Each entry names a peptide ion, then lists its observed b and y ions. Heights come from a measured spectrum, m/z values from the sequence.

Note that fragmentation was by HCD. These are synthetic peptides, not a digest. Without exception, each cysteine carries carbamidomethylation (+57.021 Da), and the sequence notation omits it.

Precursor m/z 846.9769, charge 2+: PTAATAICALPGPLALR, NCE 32
mz 175.119 abund 24 "y(1)";
mz 199.108 abund 21 "b(2)";
mz 270.145 abund 41 "b(3)";
mz 288.203 abund 5 "y(2)";
mz 341.182 abund 35 "b(4)";
mz 359.240 abund 4 "y(3)";
mz 442.230 abund 15 "b(5)";
mz 513.267 abund 32 "b(6)";
mz 569.377 abund 4 "y(5)";
mz 626.351 abund 9 "b(7)";
mz 723.451 abund 100 "y(7)";
mz 786.381 abund 5 "b(8)";
mz 836.535 abund 23 "y(8)";
mz 857.419 abund 7 "b(9)";
mz 907.572 abund 27 "y(9)";
mz 1067.603 abund 63 "y(10)";
mz 1124.577 abund 4 "b(12)";
mz 1180.687 abund 37 "y(11)";
mz 1251.724 abund 27 "y(12)";
mz 1352.772 abund 18 "y(13)";
mz 1423.809 abund 9 "y(14)";
mz 1494.846 abund 7 "y(15)"

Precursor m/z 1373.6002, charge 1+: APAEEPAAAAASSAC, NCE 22
mz 369.177 abund 1 "b(4)";
mz 495.187 abund 2 "y(5)";
mz 498.219 abund 7 "b(5)";
mz 566.224 abund 4 "y(6)";
mz 595.272 abund 5 "b(6)";
mz 637.261 abund 6 "y(7)";
mz 666.309 abund 24 "b(7)";
mz 708.298 abund 7 "y(8)";
mz 737.346 abund 47 "b(8)";
mz 779.335 abund 1 "y(9)";
mz 808.384 abund 70 "b(9)";
mz 876.388 abund 100 "y(10)";
mz 879.421 abund 72 "b(10)";
mz 950.458 abund 90 "b(11)";
mz 1005.431 abund 18 "y(11)";
mz 1037.490 abund 50 "b(12)";
mz 1124.522 abund 39 "b(13)";
mz 1134.473 abund 8 "y(12)";
mz 1195.559 abund 81 "b(14)";
mz 1205.510 abund 10 "y(13)";
mz 1302.563 abund 5 "y(14)"

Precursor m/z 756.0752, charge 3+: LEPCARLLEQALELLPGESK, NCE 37
mz 147.113 abund 3 "y(1)";
mz 234.145 abund 16 "y(2)";
mz 243.134 abund 22 "b(2)";
mz 259.134 abund 1 "y(5)++";
mz 363.187 abund 4 "y(3)";
mz 420.209 abund 7 "y(4)";
mz 420.723 abund 6 "b(7)++";
mz 517.262 abund 100 "y(5)";
mz 630.346 abund 15 "y(6)";
mz 641.335 abund 12 "b(11)++";
mz 697.877 abund 2 "b(12)++";
mz 743.430 abund 12 "y(7)";
mz 840.440 abund 14 "b(7)";
mz 872.472 abund 11 "y(8)";
mz 953.524 abund 2 "b(8)";
mz 985.556 abund 6 "y(9)";
mz 1012.546 abund 9 "y(18)++";
mz 1056.594 abund 2 "y(10)";
mz 1082.566 abund 3 "b(9)";
mz 1184.652 abund 2 "y(11)";
mz 1281.662 abund 11 "b(11)";
mz 1394.746 abund 6 "b(12)"